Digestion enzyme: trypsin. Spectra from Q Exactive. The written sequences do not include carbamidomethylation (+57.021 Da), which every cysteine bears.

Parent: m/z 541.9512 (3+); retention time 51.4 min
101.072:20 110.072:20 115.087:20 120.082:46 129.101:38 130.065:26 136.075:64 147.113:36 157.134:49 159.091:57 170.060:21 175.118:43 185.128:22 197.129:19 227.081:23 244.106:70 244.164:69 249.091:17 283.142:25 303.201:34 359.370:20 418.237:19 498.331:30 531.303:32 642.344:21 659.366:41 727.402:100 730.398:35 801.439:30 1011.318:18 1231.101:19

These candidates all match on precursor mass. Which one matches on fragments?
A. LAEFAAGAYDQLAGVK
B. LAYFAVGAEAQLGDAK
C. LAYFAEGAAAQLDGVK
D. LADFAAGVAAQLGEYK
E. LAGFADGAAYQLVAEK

Select C (LAYFAEGAAAQLDGVK). Matched b and y ions per candidate: 5 for A, 2 for B, 8 for C, 2 for D and 2 for E.

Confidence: near certain, 99%
Annotated peaks: immonium Y (136.075), a2 (157.134), immonium F (120.082), y6 (659.366), y1-H2O (129.101), y1 (147.113), y7 (730.398), y3 (303.201), y5 (531.303), y8 (801.439), b2 (185.128), y6-NH3 (642.344), immonium Q (101.072), y4 (418.237)